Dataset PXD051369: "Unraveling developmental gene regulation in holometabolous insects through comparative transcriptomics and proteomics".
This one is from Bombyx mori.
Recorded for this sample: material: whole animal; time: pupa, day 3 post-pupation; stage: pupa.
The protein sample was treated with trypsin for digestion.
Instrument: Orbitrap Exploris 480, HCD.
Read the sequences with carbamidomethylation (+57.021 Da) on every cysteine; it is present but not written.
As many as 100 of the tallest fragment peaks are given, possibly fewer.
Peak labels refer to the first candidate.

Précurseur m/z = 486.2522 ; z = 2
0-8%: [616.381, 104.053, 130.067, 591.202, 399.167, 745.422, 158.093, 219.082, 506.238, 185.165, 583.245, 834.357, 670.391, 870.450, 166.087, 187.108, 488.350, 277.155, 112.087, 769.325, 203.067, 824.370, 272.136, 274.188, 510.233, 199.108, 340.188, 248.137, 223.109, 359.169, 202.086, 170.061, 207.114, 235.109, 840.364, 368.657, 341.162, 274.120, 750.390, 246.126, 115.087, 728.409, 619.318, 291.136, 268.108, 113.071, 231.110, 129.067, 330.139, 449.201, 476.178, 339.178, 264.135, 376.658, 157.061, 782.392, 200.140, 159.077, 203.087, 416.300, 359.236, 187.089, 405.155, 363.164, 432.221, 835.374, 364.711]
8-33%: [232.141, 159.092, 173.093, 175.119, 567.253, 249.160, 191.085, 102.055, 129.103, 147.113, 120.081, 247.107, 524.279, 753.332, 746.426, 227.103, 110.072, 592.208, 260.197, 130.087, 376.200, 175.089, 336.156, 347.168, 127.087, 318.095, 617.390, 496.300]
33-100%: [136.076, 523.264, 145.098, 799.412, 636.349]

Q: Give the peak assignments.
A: 175.119 y1 | 523.264 y4 | 636.349 y5 | 799.412 y6 | 870.450 y7 | 173.093 b2 | 336.156 b3 | 158.093 y1-NH3 | 272.136 y2-NH3 | 359.169 y3-NH3 | 506.238 y4-NH3 | 619.318 y5-NH3 | 782.392 y6-NH3 | 145.098 a2 | 207.114 internal-AY-CO | 235.109 internal-AY | 249.160 internal-YI-CO | 277.155 internal-YI | 112.087 imm. R-NH3 | 120.081 imm. F | 136.076 imm. Y

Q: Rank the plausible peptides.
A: TAYIFSNR [secure, 99%]